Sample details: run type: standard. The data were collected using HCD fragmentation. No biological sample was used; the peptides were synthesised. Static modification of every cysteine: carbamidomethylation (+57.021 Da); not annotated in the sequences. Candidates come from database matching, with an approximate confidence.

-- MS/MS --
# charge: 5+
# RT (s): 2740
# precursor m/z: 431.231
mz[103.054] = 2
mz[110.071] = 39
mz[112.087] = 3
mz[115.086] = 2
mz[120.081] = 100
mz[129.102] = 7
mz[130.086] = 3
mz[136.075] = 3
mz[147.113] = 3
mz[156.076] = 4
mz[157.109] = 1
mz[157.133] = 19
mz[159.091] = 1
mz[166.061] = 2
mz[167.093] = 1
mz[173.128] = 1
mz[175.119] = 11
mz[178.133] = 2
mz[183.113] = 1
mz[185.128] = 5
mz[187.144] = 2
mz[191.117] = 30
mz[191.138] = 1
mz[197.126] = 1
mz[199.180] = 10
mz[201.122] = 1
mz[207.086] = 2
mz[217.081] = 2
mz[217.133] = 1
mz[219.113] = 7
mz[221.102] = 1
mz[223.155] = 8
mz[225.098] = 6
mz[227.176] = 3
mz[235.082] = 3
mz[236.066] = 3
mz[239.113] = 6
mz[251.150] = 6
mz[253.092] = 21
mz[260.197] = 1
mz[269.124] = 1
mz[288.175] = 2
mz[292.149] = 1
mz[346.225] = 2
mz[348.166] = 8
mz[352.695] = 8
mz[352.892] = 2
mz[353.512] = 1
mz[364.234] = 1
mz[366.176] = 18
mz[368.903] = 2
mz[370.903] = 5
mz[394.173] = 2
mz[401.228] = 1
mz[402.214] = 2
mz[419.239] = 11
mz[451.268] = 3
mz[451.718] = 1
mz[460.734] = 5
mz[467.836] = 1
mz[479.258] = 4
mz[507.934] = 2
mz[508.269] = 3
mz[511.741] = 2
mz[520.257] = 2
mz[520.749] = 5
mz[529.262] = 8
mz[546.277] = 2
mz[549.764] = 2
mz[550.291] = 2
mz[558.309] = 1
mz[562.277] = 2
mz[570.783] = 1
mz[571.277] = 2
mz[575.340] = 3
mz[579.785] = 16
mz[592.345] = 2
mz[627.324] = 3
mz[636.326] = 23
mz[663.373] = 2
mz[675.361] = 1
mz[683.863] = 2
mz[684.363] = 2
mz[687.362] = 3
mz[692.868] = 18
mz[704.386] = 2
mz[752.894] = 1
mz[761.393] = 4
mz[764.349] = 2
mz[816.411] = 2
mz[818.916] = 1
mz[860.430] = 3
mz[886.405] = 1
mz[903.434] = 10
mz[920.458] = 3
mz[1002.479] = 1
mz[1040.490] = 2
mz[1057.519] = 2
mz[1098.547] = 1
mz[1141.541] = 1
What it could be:
1. AFALLDHLITHSEERPFR - 99%
Theoretical neutral mass: 2151.1225 Da
Share of listed intensity explained: 82%
Bonds covered: 12 of 17
Order not shown by the fragments: A1-F2, A3-L5, S12-E13, P16-F17
Ions assigned: 175.119 [y1]; 419.239 [y3]; 575.340 [y4]; 288.175 [y4^2+]; 704.386 [y5]; 352.695 [y5^2+]; 920.458 [y7]; 460.734 [y7^2+]; 1057.519 [y8]; 529.262 [y8^2+]; 579.785 [y9^2+]; 636.326 [y10^2+]; 692.868 [y11^2+]; 761.393 [y12^2+]; 507.934 [y12^3+]; 818.916 [y13^2+]; 546.277 [y13^3+]; 219.113 [b2]; 157.109 [y1-18]; 401.228 [y3-18]; 402.214 [y3-17]; 558.309 [y4-17]; 687.362 [y5-17]; 903.434 [y7-17]; 1040.490 [y8-17]; 520.257 [y8-18^2+]; 520.749 [y8-17^2+]; 1141.541 [y9-17]; 570.783 [y9-18^2+]; 571.277 [y9-17^2+]; 627.324 [y10-18^2+]; 683.863 [y11-18^2+]; 684.363 [y11-17^2+]; 191.117 [a2]; 157.133 [int AL-28]; 185.128 [int AL]; 199.180 [int LL-28]; 207.086 [int HS-18]; 217.081 [int SE]; 221.102 [int TH-18]; 223.155 [int HL-28]; 225.098 [int HS]; 227.176 [int LL]; 239.113 [int TH]; 251.150 [int HL]; 253.092 [int DH]; 364.234 [int HLI]; 366.176 [int LDH]; 479.258 [int LLDH]; 110.071 [immonium H]; 112.087 [immonium R-17]; 120.081 [immonium F]; 508.269 [y12^3+ 13C]